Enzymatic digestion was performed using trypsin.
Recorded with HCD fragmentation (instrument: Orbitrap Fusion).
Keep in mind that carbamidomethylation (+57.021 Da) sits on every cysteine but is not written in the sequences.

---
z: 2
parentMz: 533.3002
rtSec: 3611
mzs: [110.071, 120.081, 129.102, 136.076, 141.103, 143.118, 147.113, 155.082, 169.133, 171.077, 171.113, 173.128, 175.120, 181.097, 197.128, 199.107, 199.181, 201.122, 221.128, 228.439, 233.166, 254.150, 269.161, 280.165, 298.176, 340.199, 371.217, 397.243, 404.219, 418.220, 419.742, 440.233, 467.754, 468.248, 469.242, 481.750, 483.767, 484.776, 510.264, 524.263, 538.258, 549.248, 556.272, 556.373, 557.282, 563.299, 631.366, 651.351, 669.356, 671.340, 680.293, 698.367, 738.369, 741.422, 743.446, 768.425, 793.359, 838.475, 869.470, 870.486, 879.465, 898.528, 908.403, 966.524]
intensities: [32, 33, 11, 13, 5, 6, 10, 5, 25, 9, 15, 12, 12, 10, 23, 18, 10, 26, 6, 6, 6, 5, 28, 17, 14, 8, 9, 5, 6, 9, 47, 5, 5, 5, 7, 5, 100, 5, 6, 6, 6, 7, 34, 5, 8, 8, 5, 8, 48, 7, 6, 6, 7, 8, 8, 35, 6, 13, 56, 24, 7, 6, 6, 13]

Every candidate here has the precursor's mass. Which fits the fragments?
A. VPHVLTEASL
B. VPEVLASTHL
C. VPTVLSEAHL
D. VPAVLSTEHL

Result: C, VPTVLSEAHL.

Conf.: very high, 99%
Peak identities:
110.071 → immonium H
169.133 → a2
171.113 → internal-PT-CO
173.128 → internal-TV-CO
181.097 → internal-PT-H2O
197.128 → b2
199.107 → internal-PT
201.122 → internal-TV
269.161 → y2
280.165 → b3-H2O
298.176 → b3
340.199 → y3
397.243 → b4
467.754 → b9++
469.242 → y4
483.767 → y9++
538.258 → y5-H2O
556.272 → y5
651.351 → y6-H2O
669.356 → y6
768.425 → y7
869.470 → y8
966.524 → y9